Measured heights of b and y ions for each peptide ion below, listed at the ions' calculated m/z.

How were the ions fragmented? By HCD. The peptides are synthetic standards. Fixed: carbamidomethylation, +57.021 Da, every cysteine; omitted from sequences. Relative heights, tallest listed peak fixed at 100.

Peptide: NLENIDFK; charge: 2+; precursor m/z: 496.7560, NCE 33
147.1128[45] <y1>; 228.1343[35] <b2>; 294.1812[100] <y2>; 357.1768[18] <b3>; 383.1925[2] <y6++>;
409.2082[42] <y3>; 522.2922[18] <y4>; 636.3351[48] <y5>; 765.3777[91] <y6>; 878.4618[11] <y7>

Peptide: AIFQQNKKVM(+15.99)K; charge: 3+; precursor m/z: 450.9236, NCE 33
147.1128[13] <y1>; 185.1284[25] <b2>; 261.1594[2] <y4++>; 294.1482[21] <y2>; 332.1969[2] <b3>;
382.2284[2] <y6++>; 393.2166[12] <y3>; 446.2577[9] <y7++>; 479.7771[2] <b8++>; 510.2870[15] <y8++>;
521.3116[11] <y4>; 583.8212[100] <y9++>; 640.3632[6] <y10++>; 649.4066[6] <y5>; 763.4495[10] <y6>;
891.5081[13] <y7>

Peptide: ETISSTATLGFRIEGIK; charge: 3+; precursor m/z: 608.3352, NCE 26
147.1128[4] <y1>; 231.0975[7] <b2>; 317.2183[3] <y3>; 460.2716[2] <y8++>; 516.8137[2] <y9++>;
567.3375[6] <y10++>; 602.8561[17] <y11++>; 653.3799[28] <y12++>; 696.8959[49] <y13++>; 740.4119[100] <y14++>;
753.8936[2] <b14++>; 796.9540[30] <y15++>; 847.4778[3] <y16++>; 919.5359[3] <y8>

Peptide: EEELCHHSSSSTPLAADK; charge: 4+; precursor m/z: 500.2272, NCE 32
147.1128[26] <y1>; 202.6106[2] <y4++>; 259.0925[9] <b2>; 262.1397[32] <y2>; 307.6790[60] <y6++>;
333.1768[30] <y3>; 358.2029[1] <y7++>; 388.1351[6] <b3>; 404.2140[100] <y4>; 468.1874[2] <b7++>;
501.2191[1] <b4>; 511.7035[4] <b8++>; 517.2980[43] <y5>; 555.2195[8] <b9++>; 598.7355[14] <b10++>;
614.3508[54] <y6>; 642.2515[9] <b11++>; 661.2498[4] <b5>; 692.7753[10] <b12++>; 798.3087[1] <b6>;
935.3676[2] <b7>

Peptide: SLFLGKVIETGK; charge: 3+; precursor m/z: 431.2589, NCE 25
147.1128[2] <y1>; 201.1234[17] <b2>; 204.1343[2] <y2>; 305.1819[6] <y3>; 348.1918[4] <b3>;
387.7396[2] <y7++>; 416.2504[17] <y8++>; 434.2245[5] <y4>; 472.7924[26] <y9++>; 546.3266[100] <y10++>;
602.8687[3] <y11++>; 646.3770[10] <y6>; 745.4607[2] <b7>; 774.4720[1] <y7>; 831.4935[16] <y8>